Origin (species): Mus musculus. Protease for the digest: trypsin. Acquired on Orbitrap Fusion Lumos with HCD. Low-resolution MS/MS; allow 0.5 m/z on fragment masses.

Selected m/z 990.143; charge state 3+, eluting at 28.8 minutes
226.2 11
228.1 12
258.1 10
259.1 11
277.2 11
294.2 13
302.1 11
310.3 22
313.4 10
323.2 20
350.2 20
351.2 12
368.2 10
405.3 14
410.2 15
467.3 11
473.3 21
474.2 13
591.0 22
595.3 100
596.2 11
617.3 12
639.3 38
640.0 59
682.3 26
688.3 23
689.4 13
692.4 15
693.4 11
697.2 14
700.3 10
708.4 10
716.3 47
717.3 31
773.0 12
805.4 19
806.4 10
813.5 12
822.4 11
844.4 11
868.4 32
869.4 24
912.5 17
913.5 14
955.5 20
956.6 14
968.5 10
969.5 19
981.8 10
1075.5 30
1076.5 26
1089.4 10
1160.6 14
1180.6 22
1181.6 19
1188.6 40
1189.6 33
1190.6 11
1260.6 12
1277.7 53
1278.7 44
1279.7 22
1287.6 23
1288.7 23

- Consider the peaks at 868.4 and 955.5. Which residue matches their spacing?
  A gap of 87.1 fits serine (S), residue mass 87.0.

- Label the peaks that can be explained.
  310.3 -> y2+; 473.3 -> y3+; 700.3 -> y5+; 868.4 -> y7+; 955.5 -> y8+; 1180.6 -> y10+; 591.0 -> y10++; 1277.7 -> y11+; 639.3 -> y11++; 716.3 -> b7+; 813.5 -> b8+; 912.5 -> b9+; 1075.5 -> b10+; 1188.6 -> b11+; 1287.6 -> b12+; 708.4 -> b13++; 773.0 -> b14++; 682.3 -> y5-H2O+; 1260.6 -> y11-NH3+; 226.2 -> b3-H2O+; 688.3 -> a7+; 956.6 -> y8+ iso1; 1181.6 -> y10+ iso1; 1189.6 -> b11+ iso1; 1278.7 -> y11+ iso1; 1288.7 -> b12+ iso1

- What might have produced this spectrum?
  1. VSGDYGHPVYIVQEM(ox)PPQSPANIYYK [high]

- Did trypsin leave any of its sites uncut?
  The peptide contains none.

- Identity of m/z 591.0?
  The peak at m/z 591.0 is y10++: the last 10 residues (PQSPANIYYK), charge 2+.

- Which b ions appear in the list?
  b7, b8, b9, b10, b11, b12, b13 and b14.